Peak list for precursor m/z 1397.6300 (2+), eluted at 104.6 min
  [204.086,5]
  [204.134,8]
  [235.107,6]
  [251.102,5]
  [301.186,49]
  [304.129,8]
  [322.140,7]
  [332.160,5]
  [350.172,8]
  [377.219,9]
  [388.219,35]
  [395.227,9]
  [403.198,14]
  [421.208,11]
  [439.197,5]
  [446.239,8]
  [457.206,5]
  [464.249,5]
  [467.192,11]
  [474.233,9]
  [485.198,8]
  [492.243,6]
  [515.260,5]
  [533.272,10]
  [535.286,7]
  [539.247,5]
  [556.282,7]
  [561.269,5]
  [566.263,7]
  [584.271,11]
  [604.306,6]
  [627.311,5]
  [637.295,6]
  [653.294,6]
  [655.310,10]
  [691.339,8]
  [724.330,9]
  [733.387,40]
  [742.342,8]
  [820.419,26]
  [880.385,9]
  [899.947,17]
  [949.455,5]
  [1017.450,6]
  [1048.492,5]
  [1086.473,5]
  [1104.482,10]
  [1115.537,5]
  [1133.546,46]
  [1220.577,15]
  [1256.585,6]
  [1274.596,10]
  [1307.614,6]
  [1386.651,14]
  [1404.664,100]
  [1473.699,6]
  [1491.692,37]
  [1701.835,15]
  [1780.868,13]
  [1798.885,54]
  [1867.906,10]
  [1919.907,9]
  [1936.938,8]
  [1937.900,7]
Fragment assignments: 204.134 is y2, 235.107 is b2, 251.102 is YS internal, 301.186 is y3, 304.129 is b3-H2O, 322.140 is b3, 332.160 is FSP internal, 350.172 is SYV internal, 388.219 is y4, 395.227 is PPLS internal, 421.208 is SYVA internal, 457.206 is a4, 467.192 is b4-H2O, 485.198 is b4, 535.286 is y5, 566.263 is b5-H2O, 584.271 is b5, 627.311 is a6, 637.295 is b6-H2O, 655.310 is b6, 724.330 is b7-H2O, 733.387 is y7, 742.342 is b7, 820.419 is y8, 899.947 is y18++, 949.455 is y9, 1115.537 is y11-H2O, 1133.546 is y11, 1220.577 is y12, 1307.614 is y13, 1386.651 is y14-H2O, 1404.664 is y14, 1473.699 is y15-H2O, 1491.692 is y15, 1701.835 is y17, 1780.868 is y18-H2O, 1798.885 is y18, 1867.906 is y19-H3PO4
Best hit: AYSYVASSS[Phospho]PPLSPSSPSESPTFSPGK (very likely); alternatively AYSYVASS[Phospho]SPPLSPSSPSESPTFSPGK (long shot)
Modifications: phosphorylation on S9 | Precursor error: +1.1 ppm | Intensity explained: 77% | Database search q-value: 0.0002 | Precursor neutral mass: 2793.245 Da | Stretches of unproven order: A1-Y2, S8-S9, P11-L12, P17-S18, P21-T22, G26-K27

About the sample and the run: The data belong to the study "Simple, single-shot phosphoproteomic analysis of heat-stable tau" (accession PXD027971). Species in the dataset: Macaca mulatta and Rattus norvegicus. The enzyme used for digestion was trypsin. Instrument = Q Exactive.